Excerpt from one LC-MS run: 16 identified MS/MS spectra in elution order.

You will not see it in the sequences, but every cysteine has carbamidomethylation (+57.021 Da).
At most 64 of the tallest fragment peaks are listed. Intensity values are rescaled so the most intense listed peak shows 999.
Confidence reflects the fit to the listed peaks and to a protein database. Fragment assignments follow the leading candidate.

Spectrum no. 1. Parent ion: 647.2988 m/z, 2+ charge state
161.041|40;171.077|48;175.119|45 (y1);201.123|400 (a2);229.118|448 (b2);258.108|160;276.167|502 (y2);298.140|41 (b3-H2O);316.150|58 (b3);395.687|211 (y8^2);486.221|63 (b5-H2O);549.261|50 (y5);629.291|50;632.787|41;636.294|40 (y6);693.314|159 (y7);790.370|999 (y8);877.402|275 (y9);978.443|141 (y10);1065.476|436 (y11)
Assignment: VESTSPGSASDTR - confident
Molecular formula: C50H84N16O24; Mass error: -1.1 ppm; Protein match: TetR-family transcriptional regulator (FRAAL1425, Q0RQU0); Species: Frankia alni

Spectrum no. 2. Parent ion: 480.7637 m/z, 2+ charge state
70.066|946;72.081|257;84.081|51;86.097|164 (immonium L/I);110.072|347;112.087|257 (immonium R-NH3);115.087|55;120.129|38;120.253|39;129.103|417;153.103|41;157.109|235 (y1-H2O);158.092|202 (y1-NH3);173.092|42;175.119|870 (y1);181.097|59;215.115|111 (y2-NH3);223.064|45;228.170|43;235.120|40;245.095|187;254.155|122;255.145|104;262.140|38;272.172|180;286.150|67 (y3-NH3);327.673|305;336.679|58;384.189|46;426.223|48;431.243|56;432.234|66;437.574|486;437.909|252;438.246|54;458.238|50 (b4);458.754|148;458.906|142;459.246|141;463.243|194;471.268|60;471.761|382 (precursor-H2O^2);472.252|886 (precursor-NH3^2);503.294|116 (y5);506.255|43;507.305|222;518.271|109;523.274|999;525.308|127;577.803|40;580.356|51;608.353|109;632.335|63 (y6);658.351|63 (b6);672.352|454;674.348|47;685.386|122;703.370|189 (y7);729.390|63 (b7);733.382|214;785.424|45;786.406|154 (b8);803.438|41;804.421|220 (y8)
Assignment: RTAESLAGR - confident
Molecular formula: C38H69N15O14; Mass error: -2.1 ppm; Protein match: protein acetyllysine N-acetyltransferase (FRAAL3259, Q0RKQ2); Species: Frankia alni

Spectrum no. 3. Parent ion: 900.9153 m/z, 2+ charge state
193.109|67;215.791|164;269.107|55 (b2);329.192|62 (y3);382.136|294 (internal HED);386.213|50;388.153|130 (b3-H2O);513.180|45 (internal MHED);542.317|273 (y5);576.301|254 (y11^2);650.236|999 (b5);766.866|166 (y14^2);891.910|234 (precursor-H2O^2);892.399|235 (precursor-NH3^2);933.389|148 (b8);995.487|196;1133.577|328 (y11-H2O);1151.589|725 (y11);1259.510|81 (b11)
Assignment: HMHEDPSVPNDGRPGR - fairly confident
Molecular formula: C73H113N27O25S; Mass error: +2.2 ppm; Protein match: Methionine aminopeptidase (map, Q0RJD0); Species: Frankia alni

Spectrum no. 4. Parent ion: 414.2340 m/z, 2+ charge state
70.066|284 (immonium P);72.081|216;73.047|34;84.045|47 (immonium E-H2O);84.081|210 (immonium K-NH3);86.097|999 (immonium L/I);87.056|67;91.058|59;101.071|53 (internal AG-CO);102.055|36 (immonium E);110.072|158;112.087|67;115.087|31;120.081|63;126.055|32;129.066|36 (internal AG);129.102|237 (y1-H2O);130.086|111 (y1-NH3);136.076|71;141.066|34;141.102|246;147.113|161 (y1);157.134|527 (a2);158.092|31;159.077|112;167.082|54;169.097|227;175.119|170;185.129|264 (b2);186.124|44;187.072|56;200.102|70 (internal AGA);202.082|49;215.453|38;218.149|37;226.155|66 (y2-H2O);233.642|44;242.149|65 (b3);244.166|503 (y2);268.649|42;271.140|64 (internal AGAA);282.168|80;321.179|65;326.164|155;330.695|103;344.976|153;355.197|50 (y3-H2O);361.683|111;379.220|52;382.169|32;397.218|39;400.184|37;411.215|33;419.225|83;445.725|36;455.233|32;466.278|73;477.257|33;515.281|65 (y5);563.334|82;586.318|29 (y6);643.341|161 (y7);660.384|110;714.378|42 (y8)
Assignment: LAGAAAEPK - confident
Molecular formula: C36H62N10O12; Mass error: -1.7 ppm; Protein match: Small heat shock protein (FRAAL1882, Q0RPJ9); Species: Frankia alni

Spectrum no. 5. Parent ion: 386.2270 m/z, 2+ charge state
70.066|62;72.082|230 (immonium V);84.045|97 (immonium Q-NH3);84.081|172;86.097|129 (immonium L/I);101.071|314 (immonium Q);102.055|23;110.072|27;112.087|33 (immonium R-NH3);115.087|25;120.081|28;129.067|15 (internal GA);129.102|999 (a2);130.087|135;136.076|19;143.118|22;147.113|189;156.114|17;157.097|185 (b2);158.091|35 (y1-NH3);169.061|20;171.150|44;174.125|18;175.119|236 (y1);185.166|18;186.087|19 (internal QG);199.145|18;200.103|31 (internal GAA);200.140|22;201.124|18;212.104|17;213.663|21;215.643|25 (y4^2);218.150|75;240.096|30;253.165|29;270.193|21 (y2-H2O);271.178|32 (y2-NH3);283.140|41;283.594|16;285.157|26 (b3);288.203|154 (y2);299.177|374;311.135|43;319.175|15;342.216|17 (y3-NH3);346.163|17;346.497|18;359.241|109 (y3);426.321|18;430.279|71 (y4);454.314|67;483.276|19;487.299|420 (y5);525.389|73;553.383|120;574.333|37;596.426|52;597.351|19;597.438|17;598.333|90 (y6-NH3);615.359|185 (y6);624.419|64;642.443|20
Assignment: GVQGAALR - confident
Molecular formula: C32H58N12O10; Mass error: -0.6 ppm; Protein match: DNA gyrase subunit A (gyrA, Q0RUP1); Species: Frankia alni

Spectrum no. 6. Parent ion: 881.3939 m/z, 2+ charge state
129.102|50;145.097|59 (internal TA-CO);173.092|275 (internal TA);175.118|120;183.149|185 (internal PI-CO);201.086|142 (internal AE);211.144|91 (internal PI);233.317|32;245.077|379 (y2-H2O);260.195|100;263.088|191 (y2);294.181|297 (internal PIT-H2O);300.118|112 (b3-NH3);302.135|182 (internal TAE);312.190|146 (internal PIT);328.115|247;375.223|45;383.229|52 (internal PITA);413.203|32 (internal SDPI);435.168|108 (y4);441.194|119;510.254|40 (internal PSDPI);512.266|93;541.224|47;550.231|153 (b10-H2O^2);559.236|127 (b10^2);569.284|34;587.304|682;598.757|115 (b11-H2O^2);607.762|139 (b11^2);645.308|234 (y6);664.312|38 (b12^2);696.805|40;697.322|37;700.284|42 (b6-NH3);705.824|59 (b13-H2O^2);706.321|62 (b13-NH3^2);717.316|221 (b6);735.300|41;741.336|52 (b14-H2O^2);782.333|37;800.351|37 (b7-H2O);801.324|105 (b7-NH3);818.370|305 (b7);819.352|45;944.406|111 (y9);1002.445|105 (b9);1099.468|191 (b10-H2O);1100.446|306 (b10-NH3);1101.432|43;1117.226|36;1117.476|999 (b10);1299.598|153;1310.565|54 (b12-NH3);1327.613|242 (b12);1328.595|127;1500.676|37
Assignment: QTSREDTPSDPITAED - fairly confident
Molecular formula: C70H112N20O33; Mass error: +1.8 ppm; Protein match: ABC transporter, ATP-binding protein (FRAAL6034, Q0RD16); Species: Frankia alni

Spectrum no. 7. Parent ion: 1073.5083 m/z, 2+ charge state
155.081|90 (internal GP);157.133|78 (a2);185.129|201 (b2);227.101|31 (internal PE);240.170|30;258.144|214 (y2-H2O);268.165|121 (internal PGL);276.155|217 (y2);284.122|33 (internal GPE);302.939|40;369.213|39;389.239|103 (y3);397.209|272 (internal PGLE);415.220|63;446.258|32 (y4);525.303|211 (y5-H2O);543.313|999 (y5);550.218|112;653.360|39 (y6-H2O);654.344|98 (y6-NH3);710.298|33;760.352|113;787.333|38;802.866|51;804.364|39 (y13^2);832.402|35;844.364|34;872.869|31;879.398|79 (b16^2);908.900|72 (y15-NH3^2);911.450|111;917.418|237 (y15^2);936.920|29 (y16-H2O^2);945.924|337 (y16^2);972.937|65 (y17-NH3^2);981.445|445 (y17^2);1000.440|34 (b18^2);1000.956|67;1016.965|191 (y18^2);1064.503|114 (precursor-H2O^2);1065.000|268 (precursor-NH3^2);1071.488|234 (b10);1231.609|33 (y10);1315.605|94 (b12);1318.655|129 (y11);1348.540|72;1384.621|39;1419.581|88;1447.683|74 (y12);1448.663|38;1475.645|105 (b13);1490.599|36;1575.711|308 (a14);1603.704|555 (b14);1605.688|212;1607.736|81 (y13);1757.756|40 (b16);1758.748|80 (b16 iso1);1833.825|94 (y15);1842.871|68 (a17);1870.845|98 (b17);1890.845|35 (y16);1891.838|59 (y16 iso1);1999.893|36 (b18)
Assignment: IAAGPECESRPFCQPGLEK - confident
Molecular formula: C91H144N26O30S2; Mass error: +1.7 ppm; Protein match: Amino acid ABC transporter amino acid-binding protein (FRAAL6729, Q0RB36); Species: Frankia alni

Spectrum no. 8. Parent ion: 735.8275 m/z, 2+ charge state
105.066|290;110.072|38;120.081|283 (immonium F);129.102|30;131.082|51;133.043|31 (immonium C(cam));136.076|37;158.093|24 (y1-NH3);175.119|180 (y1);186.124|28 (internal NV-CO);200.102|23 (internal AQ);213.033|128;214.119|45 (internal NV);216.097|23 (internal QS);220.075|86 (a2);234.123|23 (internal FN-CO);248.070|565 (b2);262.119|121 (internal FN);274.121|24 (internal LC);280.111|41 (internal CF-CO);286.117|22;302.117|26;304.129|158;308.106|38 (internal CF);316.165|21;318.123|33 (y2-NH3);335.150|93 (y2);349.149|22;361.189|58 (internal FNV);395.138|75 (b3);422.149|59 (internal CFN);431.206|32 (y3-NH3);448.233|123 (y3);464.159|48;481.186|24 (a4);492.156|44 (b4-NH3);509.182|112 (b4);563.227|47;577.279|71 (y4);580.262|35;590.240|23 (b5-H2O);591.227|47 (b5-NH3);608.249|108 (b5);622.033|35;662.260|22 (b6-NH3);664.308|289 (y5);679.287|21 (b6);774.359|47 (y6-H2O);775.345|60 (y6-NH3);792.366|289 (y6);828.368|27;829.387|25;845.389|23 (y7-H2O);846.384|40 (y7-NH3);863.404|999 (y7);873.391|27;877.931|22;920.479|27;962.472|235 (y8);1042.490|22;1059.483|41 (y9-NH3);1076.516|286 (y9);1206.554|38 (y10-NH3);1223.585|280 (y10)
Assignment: SCFNVAQSELCR - confident
Molecular formula: C59H95N19O21S2; Mass error: +0.9 ppm; Protein match: Recombination protein RecR (recR, Q0RT19); Species: Frankia alni

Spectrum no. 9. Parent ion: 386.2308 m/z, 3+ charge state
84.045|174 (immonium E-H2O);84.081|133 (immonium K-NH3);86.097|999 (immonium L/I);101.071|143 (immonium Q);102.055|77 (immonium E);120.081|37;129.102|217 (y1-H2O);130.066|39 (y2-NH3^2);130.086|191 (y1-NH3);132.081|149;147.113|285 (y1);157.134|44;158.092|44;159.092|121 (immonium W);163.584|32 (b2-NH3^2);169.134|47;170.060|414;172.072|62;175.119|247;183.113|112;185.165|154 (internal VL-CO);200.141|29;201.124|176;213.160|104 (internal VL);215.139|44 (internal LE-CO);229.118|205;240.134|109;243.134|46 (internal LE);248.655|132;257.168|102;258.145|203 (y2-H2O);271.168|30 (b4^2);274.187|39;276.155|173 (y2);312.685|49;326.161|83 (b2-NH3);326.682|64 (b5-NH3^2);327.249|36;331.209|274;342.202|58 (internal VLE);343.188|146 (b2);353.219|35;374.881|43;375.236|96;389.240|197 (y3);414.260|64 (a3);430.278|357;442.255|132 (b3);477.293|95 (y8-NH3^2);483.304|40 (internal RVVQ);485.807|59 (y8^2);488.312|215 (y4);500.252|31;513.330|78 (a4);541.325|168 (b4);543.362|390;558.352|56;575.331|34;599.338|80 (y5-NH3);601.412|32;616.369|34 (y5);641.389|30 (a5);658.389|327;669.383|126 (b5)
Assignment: WRVVQVLEK - fairly confident
Molecular formula: C54H89N15O13; Mass error: -5.1 ppm; Protein match: Small ribosomal subunit protein uS17 (rpsQ, Q0RRR2); Species: Frankia alni

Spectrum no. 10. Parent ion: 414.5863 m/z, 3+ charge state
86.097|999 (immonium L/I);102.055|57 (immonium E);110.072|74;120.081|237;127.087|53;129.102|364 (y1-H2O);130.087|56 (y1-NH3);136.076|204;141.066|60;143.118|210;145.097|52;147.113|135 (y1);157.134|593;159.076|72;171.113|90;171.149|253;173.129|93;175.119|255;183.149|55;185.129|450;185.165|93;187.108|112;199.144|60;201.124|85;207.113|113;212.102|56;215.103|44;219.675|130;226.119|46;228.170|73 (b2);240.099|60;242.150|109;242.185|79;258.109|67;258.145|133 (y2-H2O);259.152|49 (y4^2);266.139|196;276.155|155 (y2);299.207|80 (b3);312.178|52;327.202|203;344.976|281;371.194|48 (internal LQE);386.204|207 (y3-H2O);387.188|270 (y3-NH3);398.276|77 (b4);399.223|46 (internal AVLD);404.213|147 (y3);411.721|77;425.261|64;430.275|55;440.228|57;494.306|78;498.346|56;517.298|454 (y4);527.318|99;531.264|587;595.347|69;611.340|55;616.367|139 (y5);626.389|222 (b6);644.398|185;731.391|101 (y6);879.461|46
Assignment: VKAVLDVLQEK - confident
Molecular formula: C56H100N14O17; Mass error: -1.6 ppm; Protein match: Nucleotide-binding protein FRAAL1054 (FRAAL1054, Q0RRU6); Species: Frankia alni

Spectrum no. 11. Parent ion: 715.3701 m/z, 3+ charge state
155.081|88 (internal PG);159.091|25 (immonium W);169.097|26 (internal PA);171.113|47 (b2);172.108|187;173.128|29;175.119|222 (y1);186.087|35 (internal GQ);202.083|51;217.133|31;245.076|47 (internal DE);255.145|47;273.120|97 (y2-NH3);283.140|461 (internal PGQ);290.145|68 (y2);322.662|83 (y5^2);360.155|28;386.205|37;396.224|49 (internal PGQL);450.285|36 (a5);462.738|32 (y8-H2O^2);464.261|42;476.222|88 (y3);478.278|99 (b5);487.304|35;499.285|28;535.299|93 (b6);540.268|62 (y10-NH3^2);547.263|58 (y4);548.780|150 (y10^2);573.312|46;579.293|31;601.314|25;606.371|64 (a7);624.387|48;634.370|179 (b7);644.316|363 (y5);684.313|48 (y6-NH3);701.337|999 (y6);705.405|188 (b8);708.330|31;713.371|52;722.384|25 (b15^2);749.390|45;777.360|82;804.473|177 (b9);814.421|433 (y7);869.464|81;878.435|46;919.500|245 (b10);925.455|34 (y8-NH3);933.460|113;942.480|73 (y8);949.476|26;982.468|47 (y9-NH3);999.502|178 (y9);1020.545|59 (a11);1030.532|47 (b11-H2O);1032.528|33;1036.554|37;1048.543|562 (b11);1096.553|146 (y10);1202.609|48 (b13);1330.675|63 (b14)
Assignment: AVGLHGVAVDEPGQLGPAWDR - confident
Molecular formula: C95H146N28O29; Mass error: +3.5 ppm; Protein match: Pyruvate dehydrogenase (FRAAL1802, Q0RPS6); Species: Frankia alni

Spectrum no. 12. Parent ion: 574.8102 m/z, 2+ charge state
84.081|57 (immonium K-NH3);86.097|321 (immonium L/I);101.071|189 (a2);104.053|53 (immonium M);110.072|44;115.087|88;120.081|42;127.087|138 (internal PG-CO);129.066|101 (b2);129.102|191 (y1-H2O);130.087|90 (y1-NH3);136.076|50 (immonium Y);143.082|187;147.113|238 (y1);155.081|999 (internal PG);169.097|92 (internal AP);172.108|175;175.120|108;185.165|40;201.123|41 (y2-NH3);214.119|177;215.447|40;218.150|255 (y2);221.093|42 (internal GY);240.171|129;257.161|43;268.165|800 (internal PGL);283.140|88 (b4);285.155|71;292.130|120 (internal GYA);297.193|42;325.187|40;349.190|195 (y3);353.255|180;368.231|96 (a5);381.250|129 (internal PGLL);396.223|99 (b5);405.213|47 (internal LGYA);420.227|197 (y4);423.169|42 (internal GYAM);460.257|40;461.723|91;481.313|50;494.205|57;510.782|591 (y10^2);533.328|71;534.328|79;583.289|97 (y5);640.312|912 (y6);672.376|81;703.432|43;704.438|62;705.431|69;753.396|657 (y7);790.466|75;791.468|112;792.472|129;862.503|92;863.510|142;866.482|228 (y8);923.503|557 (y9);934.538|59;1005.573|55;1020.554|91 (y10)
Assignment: GAPGLLGYAMAK - confident
Molecular formula: C52H85N13O14S; Mass error: -0.1 ppm; Protein match: Short-chain dehydrogenase, SDR family (FRAAL0321, Q0RTV1); Species: Frankia alni

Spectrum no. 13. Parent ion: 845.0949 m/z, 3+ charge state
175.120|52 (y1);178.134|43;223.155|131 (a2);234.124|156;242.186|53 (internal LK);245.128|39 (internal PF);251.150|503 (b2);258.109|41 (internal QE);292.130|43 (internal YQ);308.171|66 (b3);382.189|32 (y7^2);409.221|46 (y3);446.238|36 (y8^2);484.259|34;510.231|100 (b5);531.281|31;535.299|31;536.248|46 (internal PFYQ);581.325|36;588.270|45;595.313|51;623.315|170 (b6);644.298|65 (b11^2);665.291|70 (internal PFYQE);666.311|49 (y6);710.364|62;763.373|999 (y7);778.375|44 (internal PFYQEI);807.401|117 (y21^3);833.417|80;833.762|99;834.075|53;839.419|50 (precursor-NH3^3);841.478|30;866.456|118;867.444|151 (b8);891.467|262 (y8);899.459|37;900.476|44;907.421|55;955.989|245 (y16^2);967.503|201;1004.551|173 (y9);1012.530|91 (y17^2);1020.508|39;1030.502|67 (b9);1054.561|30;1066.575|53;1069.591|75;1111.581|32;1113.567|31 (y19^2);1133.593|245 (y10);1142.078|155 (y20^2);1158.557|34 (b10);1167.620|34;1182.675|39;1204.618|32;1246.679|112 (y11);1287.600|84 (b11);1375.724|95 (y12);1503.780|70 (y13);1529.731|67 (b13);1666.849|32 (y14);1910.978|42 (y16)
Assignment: LHGSDLPFYQEIELKPAGEYAR - confident
Molecular formula: C116H173N29O35; Mass error: -0.8 ppm; Protein match: Sporulation-control gene (Spo0M) (FRAAL4483, Q0RHA6); Species: Frankia alni

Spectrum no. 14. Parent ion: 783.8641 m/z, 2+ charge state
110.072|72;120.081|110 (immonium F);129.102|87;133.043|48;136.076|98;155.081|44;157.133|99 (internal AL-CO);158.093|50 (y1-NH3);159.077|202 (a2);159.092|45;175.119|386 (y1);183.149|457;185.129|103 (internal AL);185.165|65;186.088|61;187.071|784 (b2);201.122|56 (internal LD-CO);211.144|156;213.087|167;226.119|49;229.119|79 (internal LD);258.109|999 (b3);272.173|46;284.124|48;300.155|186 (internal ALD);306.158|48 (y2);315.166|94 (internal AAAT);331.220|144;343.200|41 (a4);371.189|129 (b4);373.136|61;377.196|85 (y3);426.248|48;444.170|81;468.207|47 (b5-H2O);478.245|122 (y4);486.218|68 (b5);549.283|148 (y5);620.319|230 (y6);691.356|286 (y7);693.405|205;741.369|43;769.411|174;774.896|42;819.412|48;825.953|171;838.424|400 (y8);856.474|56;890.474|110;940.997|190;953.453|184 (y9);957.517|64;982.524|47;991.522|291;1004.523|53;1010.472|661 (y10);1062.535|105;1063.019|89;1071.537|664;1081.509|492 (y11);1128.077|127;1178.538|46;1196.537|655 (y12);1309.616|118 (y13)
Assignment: DAALDAGDFAAATAMR - confident
Molecular formula: C65H103N19O24S; Mass error: -0.5 ppm; Protein match: Clp-family ATP-binding protease (FRAAL4431, Q0RHF5); Species: Frankia alni

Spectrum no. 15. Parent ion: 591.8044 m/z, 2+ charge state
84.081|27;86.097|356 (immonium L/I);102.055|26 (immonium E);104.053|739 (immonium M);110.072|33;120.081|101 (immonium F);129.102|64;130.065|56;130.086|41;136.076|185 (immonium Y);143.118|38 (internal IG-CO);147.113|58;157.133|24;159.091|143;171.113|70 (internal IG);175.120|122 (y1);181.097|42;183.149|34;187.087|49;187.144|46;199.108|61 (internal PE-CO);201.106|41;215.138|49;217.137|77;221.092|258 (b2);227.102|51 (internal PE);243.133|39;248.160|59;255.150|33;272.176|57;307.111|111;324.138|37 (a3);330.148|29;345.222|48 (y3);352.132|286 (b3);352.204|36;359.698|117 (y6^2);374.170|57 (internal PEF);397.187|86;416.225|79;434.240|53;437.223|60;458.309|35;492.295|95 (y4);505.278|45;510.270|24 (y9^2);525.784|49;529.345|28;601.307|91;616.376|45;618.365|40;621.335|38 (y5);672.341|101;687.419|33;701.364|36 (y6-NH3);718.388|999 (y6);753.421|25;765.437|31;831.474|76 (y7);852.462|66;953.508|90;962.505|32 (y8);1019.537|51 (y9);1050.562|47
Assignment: YGMIPEFIGR - confident
Molecular formula: C55H83N13O14S; Mass error: +3.3 ppm; Protein match: ATP-dependent Clp protease ATP-binding subunit ClpX (clpX, Q0RPH1); Species: Frankia alni

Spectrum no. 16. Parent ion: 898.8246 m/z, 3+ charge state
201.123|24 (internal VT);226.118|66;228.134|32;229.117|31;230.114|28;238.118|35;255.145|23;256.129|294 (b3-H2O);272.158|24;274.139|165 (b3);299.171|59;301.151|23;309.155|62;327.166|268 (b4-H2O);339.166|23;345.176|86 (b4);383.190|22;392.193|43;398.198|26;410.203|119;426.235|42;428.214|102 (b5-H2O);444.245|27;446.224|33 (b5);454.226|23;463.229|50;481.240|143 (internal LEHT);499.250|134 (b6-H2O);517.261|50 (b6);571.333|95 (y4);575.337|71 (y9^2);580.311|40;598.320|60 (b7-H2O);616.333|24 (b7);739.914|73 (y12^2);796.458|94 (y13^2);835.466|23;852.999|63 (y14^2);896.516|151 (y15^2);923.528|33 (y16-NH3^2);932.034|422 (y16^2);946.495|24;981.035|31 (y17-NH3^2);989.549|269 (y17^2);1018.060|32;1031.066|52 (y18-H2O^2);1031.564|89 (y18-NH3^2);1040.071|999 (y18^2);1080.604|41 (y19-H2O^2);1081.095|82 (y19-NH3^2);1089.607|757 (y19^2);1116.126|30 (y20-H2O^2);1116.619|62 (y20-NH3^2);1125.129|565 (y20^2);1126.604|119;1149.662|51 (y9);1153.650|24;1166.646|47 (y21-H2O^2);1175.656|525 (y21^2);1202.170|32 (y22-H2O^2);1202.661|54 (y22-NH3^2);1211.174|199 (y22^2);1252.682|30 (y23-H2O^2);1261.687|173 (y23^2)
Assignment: TATATAVTDASLLSLEHTALRPWLR - confident
Molecular formula: C119H196N34O37; Mass error: +0.7 ppm; Protein match: CRP-like cAMP-activated global transcriptional regulator (FRAAL6556, Q0RBK5); Species: Frankia alni

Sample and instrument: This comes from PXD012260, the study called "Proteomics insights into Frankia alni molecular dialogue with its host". Sample origin: Frankia alni ACN14a. Protein cleavage by trypsin. The mass spectrometer used for acquisition was Q Exactive.